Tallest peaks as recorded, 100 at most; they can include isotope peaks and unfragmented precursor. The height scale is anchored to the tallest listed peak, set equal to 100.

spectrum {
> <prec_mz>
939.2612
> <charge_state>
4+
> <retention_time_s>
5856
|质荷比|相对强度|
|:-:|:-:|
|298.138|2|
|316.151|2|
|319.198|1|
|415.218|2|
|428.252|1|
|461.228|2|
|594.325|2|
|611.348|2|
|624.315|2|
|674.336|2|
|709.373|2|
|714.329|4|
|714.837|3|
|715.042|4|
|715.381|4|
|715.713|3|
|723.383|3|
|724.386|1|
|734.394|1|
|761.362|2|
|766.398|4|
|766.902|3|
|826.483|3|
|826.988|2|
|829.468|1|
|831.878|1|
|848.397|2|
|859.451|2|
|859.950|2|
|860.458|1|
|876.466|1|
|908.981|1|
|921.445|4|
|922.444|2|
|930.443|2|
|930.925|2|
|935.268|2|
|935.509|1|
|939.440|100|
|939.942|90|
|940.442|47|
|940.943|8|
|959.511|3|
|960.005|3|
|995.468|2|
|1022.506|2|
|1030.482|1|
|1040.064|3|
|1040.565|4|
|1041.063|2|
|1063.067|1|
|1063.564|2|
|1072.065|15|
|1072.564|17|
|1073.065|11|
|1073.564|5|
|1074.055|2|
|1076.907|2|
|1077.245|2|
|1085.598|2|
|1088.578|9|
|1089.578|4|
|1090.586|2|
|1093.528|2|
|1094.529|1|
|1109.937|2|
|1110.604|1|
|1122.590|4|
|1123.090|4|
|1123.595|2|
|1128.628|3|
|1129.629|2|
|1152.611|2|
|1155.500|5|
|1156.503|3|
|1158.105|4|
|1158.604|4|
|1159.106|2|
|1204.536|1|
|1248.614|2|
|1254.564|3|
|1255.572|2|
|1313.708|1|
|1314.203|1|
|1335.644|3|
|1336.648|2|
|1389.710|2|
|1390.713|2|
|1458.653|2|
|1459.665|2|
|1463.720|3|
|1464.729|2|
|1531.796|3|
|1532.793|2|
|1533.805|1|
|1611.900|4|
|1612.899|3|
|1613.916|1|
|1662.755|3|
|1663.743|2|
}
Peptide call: LSVGAVSSKPTTPTIATPQTVSVPNKVATPM(ox)SVTSQR, 0.99
Modified residues: oxidation on M31 | Monoisotopic mass: 3752.9982 Da | Backbone bonds with an ion: 14 of 36 | Protein match: Transcription initiation factor TFIID subunit 9B (TAF9B, Q9HBM6) | Observed mass: 3753.016 Da
Annotated peaks:
428.252	b5
461.228	y8++
611.348	int. PNKVAT
709.373	y13-NH3++
715.042	y20+++
715.381	y20+++ iso1
715.713	y20+++ iso2
766.398	y14++
766.902	y14++ iso1
829.468	b9
859.451	y16++
859.950	y16++ iso1
860.458	y16++ iso2
908.981	y17++
921.445	y8
922.444	y8 iso1
959.511	y18++
960.005	y18++ iso1
1022.506	y9
1040.064	y20-CH4SO++
1040.565	y20-CH4SO++ iso1
1041.063	y20-CH4SO++ iso2
1063.067	y20-H2O++
1063.564	y20-NH3++
1072.065	y20++
1072.564	y20++ iso1
1073.065	y20++ iso2
1073.564	y20++ iso3
1088.578	b33+++
1090.586	y21-CH4SO++
1093.528	y10
1094.529	y10 iso1
1110.604	b12-H2O
1122.590	y21++
1123.090	y21++ iso1
1123.595	y21++ iso2
1128.628	b12
1129.629	b12 iso1
1158.105	y22++
1158.604	y22++ iso1
1159.106	y22++ iso2
1313.708	y25++
1314.203	y25++ iso1
1531.796	y14
1532.793	y14 iso1
1533.805	y14 iso2
1611.900	b17
1612.899	b17 iso1
1613.916	b17 iso2

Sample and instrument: Organism: Homo sapiens. Experimental condition: strain: HEK293T; material: cells. The proteins had been digested by trypsin. Fragmentation by HCD.